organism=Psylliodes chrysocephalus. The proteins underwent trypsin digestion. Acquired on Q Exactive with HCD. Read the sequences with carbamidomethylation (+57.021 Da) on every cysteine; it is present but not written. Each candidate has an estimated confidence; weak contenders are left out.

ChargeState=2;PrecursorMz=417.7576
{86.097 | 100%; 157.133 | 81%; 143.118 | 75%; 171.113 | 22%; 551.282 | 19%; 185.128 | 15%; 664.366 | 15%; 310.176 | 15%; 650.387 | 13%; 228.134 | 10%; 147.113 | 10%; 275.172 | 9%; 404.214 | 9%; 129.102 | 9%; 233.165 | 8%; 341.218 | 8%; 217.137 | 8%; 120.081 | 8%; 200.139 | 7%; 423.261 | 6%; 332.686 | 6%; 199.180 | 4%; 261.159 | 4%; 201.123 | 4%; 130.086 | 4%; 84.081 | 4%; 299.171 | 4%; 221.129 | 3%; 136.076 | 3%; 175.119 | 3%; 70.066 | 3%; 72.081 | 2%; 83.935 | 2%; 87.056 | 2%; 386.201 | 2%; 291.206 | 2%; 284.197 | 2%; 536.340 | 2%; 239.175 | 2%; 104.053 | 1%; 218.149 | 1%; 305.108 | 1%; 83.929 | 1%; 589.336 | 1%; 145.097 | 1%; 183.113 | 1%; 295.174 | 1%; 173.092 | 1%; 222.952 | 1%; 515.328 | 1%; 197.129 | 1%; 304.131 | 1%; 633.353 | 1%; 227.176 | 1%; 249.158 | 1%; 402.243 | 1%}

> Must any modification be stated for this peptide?
No, there is none to report.

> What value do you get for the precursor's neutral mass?
833.501 Da [(m/z − 1.00728) × 2].

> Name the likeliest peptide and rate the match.
AINLLYK (prob. 98%)

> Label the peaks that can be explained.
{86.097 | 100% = imm L/I; 157.133 | 81% = a2; 143.118 | 75% = ?; 171.113 | 22% = ?; 551.282 | 19% = ?; 185.128 | 15% = b2; 664.366 | 15% = ?; 310.176 | 15% = y2; 650.387 | 13% = y5; 228.134 | 10% = int. IN; 147.113 | 10% = y1; 275.172 | 9% = ?; 404.214 | 9% = ?; 129.102 | 9% = y1-H2O; 233.165 | 8% = ?; 341.218 | 8% = int. INL; 217.137 | 8% = ?; 120.081 | 8% = ?; 200.139 | 7% = int. IN-CO; 423.261 | 6% = y3; 332.686 | 6% = ?; 199.180 | 4% = int. LL-CO; 261.159 | 4% = ?; 201.123 | 4% = ?; 130.086 | 4% = y1-NH3; 84.081 | 4% = imm K-NH3; 299.171 | 4% = b3; 221.129 | 3% = ?; 136.076 | 3% = imm Y; 175.119 | 3% = ?; 70.066 | 3% = ?; 72.081 | 2% = ?; 83.935 | 2% = ?; 87.056 | 2% = imm N; 386.201 | 2% = ?; 291.206 | 2% = ?; 284.197 | 2% = ?; 536.340 | 2% = y4; 239.175 | 2% = ?; 104.053 | 1% = ?; 218.149 | 1% = ?; 305.108 | 1% = ?; 83.929 | 1% = ?; 589.336 | 1% = ?; 145.097 | 1% = ?; 183.113 | 1% = ?; 295.174 | 1% = ?; 173.092 | 1% = ?; 222.952 | 1% = ?; 515.328 | 1% = ?; 197.129 | 1% = ?; 304.131 | 1% = ?; 633.353 | 1% = ?; 227.176 | 1% = int. LL; 249.158 | 1% = ?; 402.243 | 1% = ?}

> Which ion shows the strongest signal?
m/z 86.097 represents imm L/I, namely the immonium ion of leucine or isoleucine.

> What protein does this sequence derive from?
Carbonic anhydrase (PSYICH_LOCUS5520, A0A9P0G997), residues 107 to 113.

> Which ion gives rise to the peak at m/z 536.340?
What appears at m/z 536.340 is y4, namely the last 4 residues (LLYK), charge 1+.

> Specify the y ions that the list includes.
y1, y2, y3, y4 and y5.